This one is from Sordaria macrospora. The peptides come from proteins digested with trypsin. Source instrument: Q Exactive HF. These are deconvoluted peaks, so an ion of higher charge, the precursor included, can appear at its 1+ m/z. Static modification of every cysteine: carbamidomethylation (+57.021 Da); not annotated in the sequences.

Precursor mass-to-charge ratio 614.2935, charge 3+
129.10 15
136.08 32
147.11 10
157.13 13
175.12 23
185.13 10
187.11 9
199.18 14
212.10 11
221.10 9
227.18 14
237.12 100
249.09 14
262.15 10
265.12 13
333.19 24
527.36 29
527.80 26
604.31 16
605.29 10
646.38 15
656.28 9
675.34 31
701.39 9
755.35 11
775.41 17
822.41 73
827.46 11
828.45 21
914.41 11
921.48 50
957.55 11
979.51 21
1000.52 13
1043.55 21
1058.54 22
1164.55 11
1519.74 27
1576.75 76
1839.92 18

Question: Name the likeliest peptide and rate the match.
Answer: TYGPGGSYHVFAGVDASR
Probability correct: 99%

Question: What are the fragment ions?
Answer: 136.08 -> imm(Y), 175.12 -> y1, 212.10 -> internal GPG, 237.12 -> a2, 262.15 -> y2, 265.12 -> b2, 333.19 -> y3, 604.31 -> y6, 675.34 -> y7, 822.41 -> y8, 921.48 -> y9, 1058.54 -> y10, 1519.74 -> y15, 1576.75 -> y16

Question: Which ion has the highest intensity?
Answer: The ion at m/z 237.12 is a2, corresponding to the first 2 residues (TY), charge 1+, minus CO.

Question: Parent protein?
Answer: Cytochrome b5 heme-binding domain-containing protein (SMACR_08173, A0A8S8ZMA2), residues 151 to 168.